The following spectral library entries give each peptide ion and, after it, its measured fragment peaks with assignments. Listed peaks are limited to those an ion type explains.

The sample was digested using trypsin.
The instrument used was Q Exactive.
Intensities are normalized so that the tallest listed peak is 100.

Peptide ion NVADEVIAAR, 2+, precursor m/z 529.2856
- (86.097,33) imm. L/I
- (87.056,2) a1
- (88.040,10) imm. D
- (102.055,6) imm. E
- (158.092,3) y1-NH3
- (175.119,16) y1
- (186.124,100) a2
- (197.092,2) b2-NH3
- (214.119,25) b2
- (246.156,2) y2
- (285.154,5) b3
- (316.113,7) int ADE
- (317.191,7) y3
- (415.180,2) int VADE
- (430.276,10) y4
- (658.389,15) y6
- (773.409,10) y7
- (844.450,12) y8
Posterior probability: 99%

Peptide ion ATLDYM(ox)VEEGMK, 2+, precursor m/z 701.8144
- (129.102,66) y1-H2O
- (130.086,38) y1-NH3
- (136.076,85) imm. Y
- (145.097,97) a2
- (147.113,59) y1
- (155.081,36) b2-H2O
- (173.092,100) b2
- (268.165,52) b3-H2O
- (335.174,67) y3
- (464.216,53) y4
- (593.258,59) y5
- (692.326,72) y6
- (775.364,41) y7-CH4SO
- (839.363,51) y7
- (938.428,59) y8-CH4SO
- (1002.423,43) y8
- (1053.455,69) y9-CH4SO
- (1117.450,75) y9
Posterior probability: 99%